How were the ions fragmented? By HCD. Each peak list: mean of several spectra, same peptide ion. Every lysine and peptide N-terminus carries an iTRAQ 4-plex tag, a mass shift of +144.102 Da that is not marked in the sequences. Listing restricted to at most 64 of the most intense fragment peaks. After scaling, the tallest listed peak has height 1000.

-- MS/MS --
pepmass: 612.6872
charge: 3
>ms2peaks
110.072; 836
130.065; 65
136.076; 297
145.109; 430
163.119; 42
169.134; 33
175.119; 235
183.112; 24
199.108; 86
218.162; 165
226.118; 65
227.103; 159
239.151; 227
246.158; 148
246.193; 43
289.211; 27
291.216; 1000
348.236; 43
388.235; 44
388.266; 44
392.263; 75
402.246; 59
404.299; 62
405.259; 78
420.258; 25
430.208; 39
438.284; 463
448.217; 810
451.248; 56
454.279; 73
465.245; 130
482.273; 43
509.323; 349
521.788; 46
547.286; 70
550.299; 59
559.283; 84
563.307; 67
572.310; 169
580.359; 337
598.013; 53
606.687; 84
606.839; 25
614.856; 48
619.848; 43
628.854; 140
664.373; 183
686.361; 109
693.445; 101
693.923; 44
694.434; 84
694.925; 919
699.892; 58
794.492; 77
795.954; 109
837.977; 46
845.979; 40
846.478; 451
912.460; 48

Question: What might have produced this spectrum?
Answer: TSDVRPELTLAAFK, 0.99

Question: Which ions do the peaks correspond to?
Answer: 291.216 [y1 +K], 438.284 [y2 +F], 509.323 [y3 +A], 580.359 [y4 +A], 693.445 [y5 +L], 794.492 [y6 +T], 694.925 [y11++], 795.954 [y13++ +SD], 246.158 [b1 +T], 448.217 [b3 +SD], 547.286 [b4 +V], 465.245 [b7++ +RPE], 521.788 [b8++ +L], 572.310 [b9++ +T], 628.854 [b10++ +L], 664.373 [b11++ +A], 699.892 [b12++ +A], 430.208 [b3-H2O], 686.361 [b5-NH3], 912.460 [b7-NH3], 563.307 [b9-H2O++], 619.848 [b10-H2O++], 218.162 [a1], 606.687 [p-H2O+++], 199.108 [internal PE-CO], 227.103 [internal PE], 482.273 [internal VRPE], 145.109 [whole tag]

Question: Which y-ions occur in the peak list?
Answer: y1, y2, y3, y4, y5, y6, y11 and y13.

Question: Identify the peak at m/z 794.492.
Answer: Peak m/z 794.492 -> y6: the last 6 residues (TLAAFK), charge 1+.

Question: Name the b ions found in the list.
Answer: b1, b3, b4, b7, b8, b9, b10, b11 and b12.